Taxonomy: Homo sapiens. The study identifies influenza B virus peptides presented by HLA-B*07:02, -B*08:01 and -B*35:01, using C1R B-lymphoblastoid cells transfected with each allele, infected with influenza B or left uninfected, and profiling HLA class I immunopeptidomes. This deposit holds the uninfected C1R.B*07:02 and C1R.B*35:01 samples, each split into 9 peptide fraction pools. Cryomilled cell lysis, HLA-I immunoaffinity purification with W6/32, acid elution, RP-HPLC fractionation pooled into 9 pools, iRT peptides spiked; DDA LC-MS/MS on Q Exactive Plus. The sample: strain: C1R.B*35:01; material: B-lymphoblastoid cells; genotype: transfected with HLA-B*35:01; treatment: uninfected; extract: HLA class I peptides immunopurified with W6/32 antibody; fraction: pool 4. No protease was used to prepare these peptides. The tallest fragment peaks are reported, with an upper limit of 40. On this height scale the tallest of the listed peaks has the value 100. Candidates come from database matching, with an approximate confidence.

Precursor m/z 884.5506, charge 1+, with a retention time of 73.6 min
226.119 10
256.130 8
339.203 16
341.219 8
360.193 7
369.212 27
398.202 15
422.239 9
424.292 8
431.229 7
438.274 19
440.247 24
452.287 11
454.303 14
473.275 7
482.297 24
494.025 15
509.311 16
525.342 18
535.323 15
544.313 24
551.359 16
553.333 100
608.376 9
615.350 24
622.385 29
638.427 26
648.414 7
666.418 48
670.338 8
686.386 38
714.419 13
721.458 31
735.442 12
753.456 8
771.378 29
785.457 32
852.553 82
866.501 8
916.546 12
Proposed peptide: SLPALALSL
P(correct): 0.55
Lower-ranked matches: PSALALSLL, probability 0.15; LPSALALSL, probability 0.15; LGPTIAIVT, probability 0.05
Another sequence also explains some of the peaks.
Observed mass: 883.543 Da
Marked peaks, assuming the first:
a4: 341.219
b4: 369.212
a5: 454.303
b5: 482.297
a6: 525.342
b6-H2O: 535.323
b6: 553.333
a7: 638.427
b7-H2O: 648.414
b7: 666.418
b8-H2O: 735.442
b8: 753.456